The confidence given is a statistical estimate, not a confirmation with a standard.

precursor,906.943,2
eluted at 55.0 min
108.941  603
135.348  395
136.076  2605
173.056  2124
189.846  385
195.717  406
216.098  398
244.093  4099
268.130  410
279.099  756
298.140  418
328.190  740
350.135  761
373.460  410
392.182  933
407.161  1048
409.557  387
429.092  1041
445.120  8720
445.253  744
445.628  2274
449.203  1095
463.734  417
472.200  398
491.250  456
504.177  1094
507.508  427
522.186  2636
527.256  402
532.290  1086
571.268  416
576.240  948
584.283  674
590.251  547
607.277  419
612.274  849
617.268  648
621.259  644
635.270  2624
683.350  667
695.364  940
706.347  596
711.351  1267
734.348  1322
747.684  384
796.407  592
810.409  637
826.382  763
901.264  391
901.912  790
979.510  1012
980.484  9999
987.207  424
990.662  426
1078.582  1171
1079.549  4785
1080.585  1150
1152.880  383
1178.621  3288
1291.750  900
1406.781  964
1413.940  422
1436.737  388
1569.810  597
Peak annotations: 532.29 y4, 796.41 y6 +TY, 980.48 y8 +PS, 1079.55 y9 +V, 1178.62 y10 +V, 1569.81 y13 +YDL, 173.06 b2 +DG, 244.09 b3 +A, 407.16 b4 +Y, 522.19 b5 +D, 635.27 b6 +L, 734.35 b7 +V, 695.36 y12-NH3^2+, 504.18 b5-H2O, 617.27 b6-H2O, 216.10 a3, 607.28 a6, 706.35 a7, 279.10 int YD, 328.19 int DLV, 350.14 int AYD, 392.18 int YDL, 449.20 int PSTY, 491.25 int YDLV, 527.26 int TYYV, 136.08 imm(Y)
Peptide candidates:
1) DGAYDLVVPSTYYVDK[+8.0142], 99%
Theoretical neutral mass: 1811.8709 Da; Bonds covered: 9 of 15; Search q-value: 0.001; Protein's organism: Escherichia coli

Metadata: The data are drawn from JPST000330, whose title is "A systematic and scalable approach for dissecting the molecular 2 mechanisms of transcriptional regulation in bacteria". Species of origin: Escherichia coli. Digestion was done with trypsin. Data were collected with HCD fragmentation on LTQ Orbitrap Elite.